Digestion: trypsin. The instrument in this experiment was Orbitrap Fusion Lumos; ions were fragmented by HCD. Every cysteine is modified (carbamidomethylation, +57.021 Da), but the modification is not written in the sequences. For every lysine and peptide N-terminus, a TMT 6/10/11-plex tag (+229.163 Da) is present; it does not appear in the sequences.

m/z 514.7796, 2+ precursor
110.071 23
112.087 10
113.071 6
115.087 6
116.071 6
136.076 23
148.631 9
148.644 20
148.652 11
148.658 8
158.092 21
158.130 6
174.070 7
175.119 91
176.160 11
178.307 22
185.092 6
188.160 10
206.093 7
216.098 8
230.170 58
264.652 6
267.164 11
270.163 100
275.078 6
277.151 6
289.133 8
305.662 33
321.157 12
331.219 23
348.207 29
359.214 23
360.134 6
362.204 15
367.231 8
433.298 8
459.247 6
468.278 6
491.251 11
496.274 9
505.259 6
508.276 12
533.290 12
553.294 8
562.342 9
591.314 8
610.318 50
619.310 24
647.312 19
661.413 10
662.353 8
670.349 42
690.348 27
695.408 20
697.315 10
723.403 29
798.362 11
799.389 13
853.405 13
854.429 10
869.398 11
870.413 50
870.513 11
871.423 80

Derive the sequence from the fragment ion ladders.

Precursor (2+) at m/z 514.7796: neutral mass 1027.545 Da.

y series, read from the C-terminus, starting from water plus a proton (19.018):
y1 175.119: +156.101 = R
y ion 533.290: +358.171 = an unassigned stretch
y ion 670.349: +137.059 = H
Difference between MH+ and the last y ion: 358.20 = E with the terminal +229.16

b ladder (N-terminus first), start = proton (1.007):
b1 359.214: +358.207 = E with the terminal +229.16
b2 496.274: +137.060 = H
b3 553.294: +57.020 = G
b4 610.318: +57.024 = G
b5 723.403: +113.085 = L/I
Step from the last b ion to MH+ less water: 287.14 = a gap, perhaps M + R, or T + W

From b 723.403, y 175.119 and the neutral mass: 131.04 = M

The peptide assignment is EHGGIMR, for which the calculated mass is 1027.544 Da. Note that the steps do not separate L from I.

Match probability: 0.99
Assigned peaks:
ion	m/z
imm H	110.071
imm R-NH3	112.087
y1-NH3	158.092
y1	175.119
tag ion	230.170
y2-NH3	289.133
b4^2	305.662
a1	331.219
b1	359.214
b5^2	362.204
a2	468.278
b2	496.274
y5	533.290
b3	553.294
b4	610.318
y6	670.349
a5	695.408
b5	723.403